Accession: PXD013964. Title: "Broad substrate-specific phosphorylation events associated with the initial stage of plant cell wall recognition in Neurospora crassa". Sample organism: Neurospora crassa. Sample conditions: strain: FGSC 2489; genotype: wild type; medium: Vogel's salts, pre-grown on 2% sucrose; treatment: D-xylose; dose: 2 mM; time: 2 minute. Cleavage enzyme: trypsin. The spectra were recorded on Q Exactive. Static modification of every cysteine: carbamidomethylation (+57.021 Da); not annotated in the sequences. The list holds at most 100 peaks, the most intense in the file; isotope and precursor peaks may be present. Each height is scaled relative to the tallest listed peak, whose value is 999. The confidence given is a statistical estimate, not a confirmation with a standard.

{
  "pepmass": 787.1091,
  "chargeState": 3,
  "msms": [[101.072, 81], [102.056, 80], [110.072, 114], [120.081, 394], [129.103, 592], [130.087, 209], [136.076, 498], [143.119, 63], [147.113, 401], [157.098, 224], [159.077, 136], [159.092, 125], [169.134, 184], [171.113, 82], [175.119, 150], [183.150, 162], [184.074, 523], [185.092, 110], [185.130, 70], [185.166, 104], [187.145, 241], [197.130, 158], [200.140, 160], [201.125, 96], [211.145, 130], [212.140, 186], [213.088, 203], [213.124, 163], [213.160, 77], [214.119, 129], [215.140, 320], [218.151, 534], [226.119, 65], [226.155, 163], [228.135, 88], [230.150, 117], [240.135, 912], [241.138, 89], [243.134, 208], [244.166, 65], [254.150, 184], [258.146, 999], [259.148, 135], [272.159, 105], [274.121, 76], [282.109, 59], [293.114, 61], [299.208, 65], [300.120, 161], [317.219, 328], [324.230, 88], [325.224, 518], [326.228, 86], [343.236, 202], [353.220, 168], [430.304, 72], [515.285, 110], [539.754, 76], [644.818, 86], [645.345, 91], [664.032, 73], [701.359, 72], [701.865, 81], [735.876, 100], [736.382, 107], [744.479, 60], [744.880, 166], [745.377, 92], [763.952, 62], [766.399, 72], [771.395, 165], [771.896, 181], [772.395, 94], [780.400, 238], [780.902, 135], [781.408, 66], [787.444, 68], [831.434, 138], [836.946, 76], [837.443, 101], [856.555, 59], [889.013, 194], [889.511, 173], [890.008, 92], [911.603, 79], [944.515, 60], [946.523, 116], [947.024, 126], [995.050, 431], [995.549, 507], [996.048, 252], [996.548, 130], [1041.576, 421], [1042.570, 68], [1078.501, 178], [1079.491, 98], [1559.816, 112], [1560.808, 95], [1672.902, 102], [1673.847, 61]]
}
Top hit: VGTLPDSYSQMLRPILSAIVAK
Confidence: 0.99
Other candidates: none close
Mods: none | Monoisotopic mass: 2358.2981 Da | Matched intensity: 46% | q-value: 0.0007 | Precursor neutral mass: 2358.305 Da | Residues whose order the peaks leave open: V1-G2, S7-R13, P14-A18
Peak labels:
| m/z | ion |
|---|---|
| 101.072 | imm. Q |
| 129.103 | a2 |
| 130.087 | y1-NH3 |
| 136.076 | imm. Y |
| 147.113 | y1 |
| 157.098 | b2 |
| 200.140 | y2-H2O |
| 201.125 | y2-NH3 |
| 218.151 | y2 |
| 230.150 | a3 |
| 240.135 | b3-H2O |
| 241.138 | b3-H2O isotope |
| 258.146 | b3 |
| 259.148 | b3 isotope |
| 282.109 | PDS-H2O internal |
| 299.208 | y3-H2O |
| 300.120 | PDS internal |
| 317.219 | y3 |
| 324.230 | PIL internal |
| 353.220 | b4-H2O |
| 430.304 | y4 |
| 889.013 | y16 2+ |
| 889.511 | y16 2+ isotope |
| 890.008 | y16 2+ 2nd isotope |
| 911.603 | y9 |
| 946.523 | y17 2+ |
| 947.024 | y17 2+ isotope |
| 995.050 | y18 2+ |
| 995.549 | y18 2+ isotope |
| 996.048 | y18 2+ 2nd isotope |
| 996.548 | y18 2+ 3rd isotope |